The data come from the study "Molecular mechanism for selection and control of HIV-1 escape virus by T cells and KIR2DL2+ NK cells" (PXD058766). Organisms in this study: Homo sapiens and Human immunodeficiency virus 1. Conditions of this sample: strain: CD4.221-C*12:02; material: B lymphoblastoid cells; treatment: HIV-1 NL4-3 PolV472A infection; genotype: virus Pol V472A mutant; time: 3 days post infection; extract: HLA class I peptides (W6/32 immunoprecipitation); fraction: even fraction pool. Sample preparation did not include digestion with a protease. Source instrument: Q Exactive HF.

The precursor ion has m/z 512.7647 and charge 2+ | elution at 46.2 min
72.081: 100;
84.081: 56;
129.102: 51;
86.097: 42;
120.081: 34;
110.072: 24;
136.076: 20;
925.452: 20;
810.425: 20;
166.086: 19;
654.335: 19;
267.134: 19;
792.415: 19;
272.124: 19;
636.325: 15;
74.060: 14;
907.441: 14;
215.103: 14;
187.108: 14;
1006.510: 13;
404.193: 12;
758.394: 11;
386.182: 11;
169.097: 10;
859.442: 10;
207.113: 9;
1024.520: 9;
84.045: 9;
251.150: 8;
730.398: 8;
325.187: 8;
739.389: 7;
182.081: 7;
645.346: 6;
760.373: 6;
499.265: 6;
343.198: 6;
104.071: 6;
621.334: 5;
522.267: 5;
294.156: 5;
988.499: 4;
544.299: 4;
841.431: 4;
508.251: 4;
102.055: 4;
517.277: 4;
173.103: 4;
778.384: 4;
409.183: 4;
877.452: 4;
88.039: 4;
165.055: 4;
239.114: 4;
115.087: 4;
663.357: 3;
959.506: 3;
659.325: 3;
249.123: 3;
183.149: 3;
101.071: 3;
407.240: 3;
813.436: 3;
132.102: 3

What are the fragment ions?
y1 166.086; y2 267.134; y3 404.193; y4 517.277; y5 654.335; y7 810.425; y8 925.452; b2 215.103; b3 272.124; b5 508.251; b6 621.334; b7 758.394; b8 859.442; y2-H2O 249.123; y3-H2O 386.182; y4-H2O 499.265; y5-H2O 636.325; y7-H2O 792.415; y8-H2O 907.441; b8-H2O 841.431; a2 187.108; a7 730.398; precursor 1024.520; int. HT 239.114; int. HL 251.150; int. GVH 294.156; int. GVHL 407.240; int. DGVH 409.183; imm(V) 72.081; imm(T) 74.060; imm(L/I) 86.097; imm(D) 88.039; imm(H) 110.072; imm(F) 120.081

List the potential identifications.
VDGVHLHTF - 99%

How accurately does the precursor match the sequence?
Compared with the calculated m/z (512.7642), the error amounts to +1.0 ppm.